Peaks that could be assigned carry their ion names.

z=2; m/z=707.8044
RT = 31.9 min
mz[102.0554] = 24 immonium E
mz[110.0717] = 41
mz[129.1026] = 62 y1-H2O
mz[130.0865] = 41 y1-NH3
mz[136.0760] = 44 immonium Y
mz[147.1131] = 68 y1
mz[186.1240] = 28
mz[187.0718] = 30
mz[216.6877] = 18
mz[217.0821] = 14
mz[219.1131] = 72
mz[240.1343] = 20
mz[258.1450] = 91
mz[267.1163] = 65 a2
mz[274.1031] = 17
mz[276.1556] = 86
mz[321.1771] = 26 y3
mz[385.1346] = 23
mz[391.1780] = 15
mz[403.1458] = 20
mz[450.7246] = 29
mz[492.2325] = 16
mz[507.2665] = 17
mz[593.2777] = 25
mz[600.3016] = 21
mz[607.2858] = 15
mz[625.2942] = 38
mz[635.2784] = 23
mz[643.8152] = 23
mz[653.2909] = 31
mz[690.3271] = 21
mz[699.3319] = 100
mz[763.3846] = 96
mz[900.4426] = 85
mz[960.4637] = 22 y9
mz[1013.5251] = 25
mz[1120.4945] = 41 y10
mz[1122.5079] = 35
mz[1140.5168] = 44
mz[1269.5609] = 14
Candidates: {"YMC[+57.0215]EN[-17.0265]QATISSK": 0.25, "YMC[+57.0215]ENQ[-17.0265]ATISSK": 0.15}
The peaks do not settle the modification site.
Precursor neutral mass: 1413.594 Da

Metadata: Species listed for the study: Homo sapiens and Mus musculus. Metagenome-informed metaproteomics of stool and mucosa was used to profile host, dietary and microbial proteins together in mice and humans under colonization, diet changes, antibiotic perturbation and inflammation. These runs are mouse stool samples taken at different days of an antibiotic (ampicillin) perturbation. Digestion: trypsin. Which fragmentation method? HCD.